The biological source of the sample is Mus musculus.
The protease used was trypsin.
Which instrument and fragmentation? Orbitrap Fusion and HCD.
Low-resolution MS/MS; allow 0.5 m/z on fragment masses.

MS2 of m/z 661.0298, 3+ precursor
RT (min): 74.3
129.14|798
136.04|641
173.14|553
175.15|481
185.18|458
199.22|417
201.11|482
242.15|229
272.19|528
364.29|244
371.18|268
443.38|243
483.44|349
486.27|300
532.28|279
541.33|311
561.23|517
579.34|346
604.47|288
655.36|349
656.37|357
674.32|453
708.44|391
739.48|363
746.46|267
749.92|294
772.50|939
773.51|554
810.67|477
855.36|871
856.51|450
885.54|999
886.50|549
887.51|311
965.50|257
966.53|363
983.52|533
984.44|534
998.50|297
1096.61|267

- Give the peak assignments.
  - 175.15: y1
- 579.34: y4
- 708.44: y5
- 855.36: y6
- 983.52: y7
- 1096.61: y8
- 772.50: b8
- 885.54: b9
- 443.38: b9(2+)
- 998.50: b10
- 965.50: y7-H2O
- 656.37: b7-NH3
- 136.04: imm. Y
- 773.51: b8 13C
- 856.51: y6 13C
- 886.50: b9 13C

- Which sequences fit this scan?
  KGLESGTVLIQFEQLYR 99%

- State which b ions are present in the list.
  b8, b9 and b10.

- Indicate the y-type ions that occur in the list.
  y1, y4, y5, y6, y7 and y8.